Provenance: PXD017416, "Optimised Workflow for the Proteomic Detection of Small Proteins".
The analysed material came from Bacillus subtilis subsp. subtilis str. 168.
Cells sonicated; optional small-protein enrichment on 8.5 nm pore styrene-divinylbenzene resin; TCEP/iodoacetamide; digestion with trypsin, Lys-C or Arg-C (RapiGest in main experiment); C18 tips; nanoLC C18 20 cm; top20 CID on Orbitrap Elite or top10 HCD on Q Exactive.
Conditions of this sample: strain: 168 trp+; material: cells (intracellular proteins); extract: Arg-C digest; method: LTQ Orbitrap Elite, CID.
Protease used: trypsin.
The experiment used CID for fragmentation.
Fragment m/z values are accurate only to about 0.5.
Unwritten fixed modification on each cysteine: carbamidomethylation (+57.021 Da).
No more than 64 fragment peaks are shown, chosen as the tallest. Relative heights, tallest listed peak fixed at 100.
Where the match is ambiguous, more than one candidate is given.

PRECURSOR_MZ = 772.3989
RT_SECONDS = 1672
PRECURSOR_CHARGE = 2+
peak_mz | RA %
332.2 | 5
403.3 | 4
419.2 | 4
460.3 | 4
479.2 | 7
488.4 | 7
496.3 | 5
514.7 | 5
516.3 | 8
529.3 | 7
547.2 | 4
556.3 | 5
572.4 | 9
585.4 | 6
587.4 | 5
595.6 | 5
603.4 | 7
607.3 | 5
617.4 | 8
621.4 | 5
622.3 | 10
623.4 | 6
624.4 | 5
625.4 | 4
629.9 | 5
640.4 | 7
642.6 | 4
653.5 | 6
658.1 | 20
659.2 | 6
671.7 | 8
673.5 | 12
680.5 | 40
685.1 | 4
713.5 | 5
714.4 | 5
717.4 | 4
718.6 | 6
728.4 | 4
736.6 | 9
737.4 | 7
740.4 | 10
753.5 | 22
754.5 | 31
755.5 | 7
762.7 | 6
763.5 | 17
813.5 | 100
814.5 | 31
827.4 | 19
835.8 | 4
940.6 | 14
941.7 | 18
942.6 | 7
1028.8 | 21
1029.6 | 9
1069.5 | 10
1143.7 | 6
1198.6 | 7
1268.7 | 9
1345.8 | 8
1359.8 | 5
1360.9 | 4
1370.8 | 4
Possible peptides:
- AITDDSKPVEELAR, 0.99
Molecular formula: C65H110N18O25
Error: -3.7 ppm
Explained intensity: 46%
Neutral mass: 1542.783 Da
Cleavage: one end was not made by the enzyme
What each peak is: b5 516.3 | y10^2 572.4 | b6-H2O 585.4 | b6 603.4 | y5 617.4 | y11^2 629.9 | y12^2 680.5 | b7-H2O 713.5 | parent-H2O^2 763.5 | y7 813.5 | y7 M+1 814.5 | y8 941.7 | y8 M+1 942.6 | y9 1028.8 | y9 M+1 1029.6 | y10 1143.7 | y12 1359.8 | y12 M+1 1360.9